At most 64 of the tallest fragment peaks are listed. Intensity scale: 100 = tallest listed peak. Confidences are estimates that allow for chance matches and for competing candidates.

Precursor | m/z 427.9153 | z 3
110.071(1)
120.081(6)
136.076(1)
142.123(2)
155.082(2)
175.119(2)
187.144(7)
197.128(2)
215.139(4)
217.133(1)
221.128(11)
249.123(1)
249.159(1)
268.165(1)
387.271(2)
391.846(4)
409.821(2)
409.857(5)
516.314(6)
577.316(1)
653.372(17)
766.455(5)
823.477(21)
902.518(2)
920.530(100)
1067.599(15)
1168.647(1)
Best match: ITFPGLHELVR (confident)
Formula: C60H96N16O15
Precursor mass error: -0.0 ppm
Share of listed intensity explained: 92%
Bond coverage: 9 of 10
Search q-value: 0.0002
Protein: Tyrosine-protein kinase Lck (LCK, P06239)
Location: 197-207
Organism: Homo sapiens
Precursor neutral mass: 1280.724 Da
Order not shown by the fragments: L9-V10
Fragment matches:
imm(H)	110.07
imm(F)	120.08
internal PG	155.08
y(1)+	175.12
a(2)+	187.14
b(2)-H2O+	197.13
b(2)+	215.14
internal TF-CO	221.13
internal TF	249.12
internal PGL	268.17
y(3)+	387.27
y(4)+	516.31
y(5)+	653.37
y(6)+	766.46
y(7)+	823.48
y(8)-H2O+	902.52
y(8)+	920.53
y(9)+	1067.60
y(10)+	1168.65

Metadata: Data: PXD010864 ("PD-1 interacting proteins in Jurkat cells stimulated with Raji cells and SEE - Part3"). Sample origin: Homo sapiens. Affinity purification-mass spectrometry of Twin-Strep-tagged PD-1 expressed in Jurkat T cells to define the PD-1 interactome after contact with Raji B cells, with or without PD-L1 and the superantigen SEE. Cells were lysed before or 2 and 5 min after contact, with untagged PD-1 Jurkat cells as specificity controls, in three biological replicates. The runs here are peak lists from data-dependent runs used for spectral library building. Sample details: strain: Jurkat T cells with Raji B cells; material: cell lysate; extract: Strep-Tactin affinity purification of PD-1 complexes. Protein digestion was performed with trypsin. Spectra from Orbitrap Fusion Lumos. Peaks come from MaxQuant's processed lists, in which most multiply charged fragments are given as 1+.